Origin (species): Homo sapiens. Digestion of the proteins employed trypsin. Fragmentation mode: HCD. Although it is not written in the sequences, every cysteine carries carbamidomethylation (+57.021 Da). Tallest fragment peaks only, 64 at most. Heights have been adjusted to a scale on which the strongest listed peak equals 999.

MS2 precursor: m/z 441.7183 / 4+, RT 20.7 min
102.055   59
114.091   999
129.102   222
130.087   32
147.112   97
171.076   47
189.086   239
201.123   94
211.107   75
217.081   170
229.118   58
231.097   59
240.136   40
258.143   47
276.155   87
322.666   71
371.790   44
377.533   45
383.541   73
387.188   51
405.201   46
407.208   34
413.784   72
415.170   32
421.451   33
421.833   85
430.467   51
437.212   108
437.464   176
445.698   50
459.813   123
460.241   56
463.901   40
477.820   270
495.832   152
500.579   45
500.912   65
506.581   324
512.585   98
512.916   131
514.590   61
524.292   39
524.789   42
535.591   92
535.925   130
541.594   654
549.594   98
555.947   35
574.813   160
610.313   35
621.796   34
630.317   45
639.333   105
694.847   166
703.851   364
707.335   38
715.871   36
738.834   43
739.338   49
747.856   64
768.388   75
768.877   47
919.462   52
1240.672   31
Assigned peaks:
y_1 +K 147.112
y_2 +E 276.155
y_3 +E 405.201
y_7 919.462
y_7^2 460.241
y_8^2 +K 524.292
y_9^2 +T 574.813
y_9^3 383.541
y_10^2 +E 639.333
y_11^2 +E 703.851
y_12^2 +E 768.388
y_12^3 512.585
y_13^3 +S 541.594
b_2 +[Acetyl]-VS 229.118
y_1-H2O 129.102
y_1-NH3 130.087
y_2-H2O 258.143
y_3-H2O 387.188
y_5-H2O^2 322.666
y_10-H2O^2 630.317
y_11-H2O^2 694.847
b_2-H2O 211.107
a_1 114.091
a_2 201.123
precursor-H2O^4 437.212
precursor-NH3^4 437.464
int(SE-CO) 189.086
int(SE) 217.081
int(ET) 231.097
immonium E 102.055
y_12^3 iso1 512.916
y_8^2 iso1 524.789
Match: [Acetyl]-VSEEETKKEEKEEK
Estimated confidence: high, 99%
Alternatives: none
PTMs: acetylation on the N-terminus; Molecular formula: C73H122N18O32; Calculated monoisotopic mass: 1762.8473 Da; Precursor error: -1.8 ppm; Share of listed intensity explained: 67%; Protein: Protein NOXP20 (FAM114A1, Q8IWE2); Neutral mass: 1762.844 Da; Residues the ladder does not order: K8-K11